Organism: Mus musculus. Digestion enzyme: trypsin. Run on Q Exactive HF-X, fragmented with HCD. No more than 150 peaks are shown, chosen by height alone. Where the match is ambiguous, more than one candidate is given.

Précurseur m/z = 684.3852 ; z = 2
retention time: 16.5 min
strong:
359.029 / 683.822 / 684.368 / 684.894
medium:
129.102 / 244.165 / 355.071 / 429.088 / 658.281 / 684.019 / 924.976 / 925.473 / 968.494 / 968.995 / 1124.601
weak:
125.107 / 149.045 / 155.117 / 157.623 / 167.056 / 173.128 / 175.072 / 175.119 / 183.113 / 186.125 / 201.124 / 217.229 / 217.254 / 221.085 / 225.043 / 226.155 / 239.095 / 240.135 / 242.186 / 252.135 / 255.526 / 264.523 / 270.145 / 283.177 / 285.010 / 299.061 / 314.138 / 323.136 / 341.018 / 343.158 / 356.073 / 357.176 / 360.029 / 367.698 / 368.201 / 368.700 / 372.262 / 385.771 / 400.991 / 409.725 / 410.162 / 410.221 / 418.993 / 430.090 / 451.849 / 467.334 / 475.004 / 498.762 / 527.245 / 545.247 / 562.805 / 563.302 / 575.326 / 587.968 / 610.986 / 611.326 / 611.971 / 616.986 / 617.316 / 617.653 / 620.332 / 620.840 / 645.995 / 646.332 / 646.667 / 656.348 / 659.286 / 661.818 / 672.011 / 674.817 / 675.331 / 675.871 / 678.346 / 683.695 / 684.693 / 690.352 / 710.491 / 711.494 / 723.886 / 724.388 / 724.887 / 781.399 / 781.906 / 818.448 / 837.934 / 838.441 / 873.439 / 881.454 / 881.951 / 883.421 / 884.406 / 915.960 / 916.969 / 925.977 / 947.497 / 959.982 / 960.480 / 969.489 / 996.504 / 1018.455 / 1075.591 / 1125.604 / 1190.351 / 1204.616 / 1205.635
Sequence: RQEEDPKIKPK, 95%
Precursor error: -0.7 ppm | Explained intensity: 17% | Bond coverage: 5 of 10 | Precursor neutral mass: 1366.756 Da
Assigned peaks:
b5: 658.28
y1-H2O: 129.10
y2: 244.17
b9: 1124.60
y6: 710.49
y2-H2O: 226.16
b5 isotope: 659.29
prec-NH3^2+: 675.87
y3: 372.26
b9 isotope: 1125.60
b9^2+: 562.81
b7: 883.42
b8: 996.50
b9^2+ isotope: 563.30
b10^2+: 611.33
y4-H2O: 467.33
b8^2+: 498.76
y6 isotope: 711.49
b10-NH3: 1204.62